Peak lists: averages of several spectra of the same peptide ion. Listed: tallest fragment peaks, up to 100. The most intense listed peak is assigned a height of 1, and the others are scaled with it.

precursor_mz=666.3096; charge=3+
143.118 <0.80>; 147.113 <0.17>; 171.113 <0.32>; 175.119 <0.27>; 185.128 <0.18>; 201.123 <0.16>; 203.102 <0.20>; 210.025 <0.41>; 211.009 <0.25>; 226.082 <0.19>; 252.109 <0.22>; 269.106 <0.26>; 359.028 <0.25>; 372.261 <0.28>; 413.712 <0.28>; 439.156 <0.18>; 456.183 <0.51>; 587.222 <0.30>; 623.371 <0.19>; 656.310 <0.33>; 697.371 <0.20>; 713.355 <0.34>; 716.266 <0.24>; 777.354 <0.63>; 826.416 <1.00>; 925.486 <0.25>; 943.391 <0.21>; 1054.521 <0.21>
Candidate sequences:
- AVQRQNEVENLEMHNEG: confident
Matched intensity: 56%
Bond coverage: 8 of 16
Source protein: Amidophosphoribosyltransferase (purF, P0AG16)
Protein positions: 489-505
Order not fixed by the main ion series: A1-V2, Q3-N6, N10-L11, H14-G17
Interpreted peaks: 826.416 b7; 143.118 a2; 456.183 y4; 171.113 b2; 587.222 y5; 413.712 b7++; 269.106 MH internal; 925.486 b8; 716.266 y6; 252.109 HN internal; 943.391 y8; 1054.521 b9; 697.371 b6; 439.156 y4-NH3

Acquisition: Taxonomy: Escherichia coli. The technique used to fragment the peptides was HCD.